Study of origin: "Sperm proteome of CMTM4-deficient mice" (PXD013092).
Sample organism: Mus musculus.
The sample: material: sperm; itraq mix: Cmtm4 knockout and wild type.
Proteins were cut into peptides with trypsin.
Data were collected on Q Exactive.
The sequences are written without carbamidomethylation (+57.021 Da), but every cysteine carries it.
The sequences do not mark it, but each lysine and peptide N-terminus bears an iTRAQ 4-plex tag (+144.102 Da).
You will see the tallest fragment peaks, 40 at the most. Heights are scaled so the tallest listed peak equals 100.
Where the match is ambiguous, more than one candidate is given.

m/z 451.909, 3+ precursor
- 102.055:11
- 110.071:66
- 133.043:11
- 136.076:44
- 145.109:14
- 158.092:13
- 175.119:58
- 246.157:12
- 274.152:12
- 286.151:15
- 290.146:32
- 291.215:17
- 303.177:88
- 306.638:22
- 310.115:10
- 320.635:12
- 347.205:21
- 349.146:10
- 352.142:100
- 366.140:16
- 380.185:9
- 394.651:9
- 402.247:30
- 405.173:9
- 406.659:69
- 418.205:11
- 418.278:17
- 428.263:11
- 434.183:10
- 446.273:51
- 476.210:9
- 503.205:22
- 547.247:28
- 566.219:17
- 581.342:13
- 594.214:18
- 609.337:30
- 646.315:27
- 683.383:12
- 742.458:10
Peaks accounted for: 102.055 = imm. E, 136.076 = imm. Y, 145.109 = tag ion, 158.092 = y1-NH3, 175.119 = y1, 246.157 = b1, 286.151 = y2-NH3, 303.177 = y2, 347.205 = b2, 418.205 = y3, 418.278 = a3, 428.263 = b3-H2O, 446.273 = b3, 547.247 = y4, 581.342 = a4, 609.337 = b4, 646.315 = y5
Peptide call: TTVYVVEDQR - 99%
Formula: C56[13C]3H96N15[15N]O20
Calculated monoisotopic mass: 1352.7058 Da
Explained intensity: 47%
Backbone bonds with an ion: 9 of 9
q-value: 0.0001
Species: Mus musculus
Measured neutral mass: 1352.705 Da
Order not fixed by the main ion series: none